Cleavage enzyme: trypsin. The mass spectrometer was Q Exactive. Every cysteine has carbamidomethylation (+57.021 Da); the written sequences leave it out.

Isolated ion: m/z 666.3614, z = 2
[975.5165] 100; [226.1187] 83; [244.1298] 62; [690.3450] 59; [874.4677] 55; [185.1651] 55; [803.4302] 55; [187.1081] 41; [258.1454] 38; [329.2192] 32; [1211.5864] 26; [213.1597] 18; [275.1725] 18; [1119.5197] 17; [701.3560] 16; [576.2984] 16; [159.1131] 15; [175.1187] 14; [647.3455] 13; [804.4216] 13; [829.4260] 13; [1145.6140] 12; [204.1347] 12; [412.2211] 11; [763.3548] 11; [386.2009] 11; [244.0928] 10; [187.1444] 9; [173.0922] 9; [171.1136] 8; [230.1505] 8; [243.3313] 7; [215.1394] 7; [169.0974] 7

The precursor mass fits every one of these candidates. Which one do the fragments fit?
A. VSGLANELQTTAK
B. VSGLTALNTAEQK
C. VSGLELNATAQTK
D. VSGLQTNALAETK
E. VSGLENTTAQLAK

Final answer: B, VSGLTALNTAEQK.

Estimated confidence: 99%
What each peak is: y9+ 975.5165, b3-H2O+ 226.1187, b3+ 244.1298, y6+ 690.3450, y8+ 874.4677, y7+ 803.4302, b2+ 187.1081, y2-NH3+ 258.1454, y2+ 275.1725, y5+ 576.2984, a2+ 159.1131, y11+ 1145.6140, y3-H2O+ 386.2009, int. LT-CO 187.1444, int. TA 173.0922, int. GL 171.1136, int. LT 215.1394, b2-H2O+ 169.0974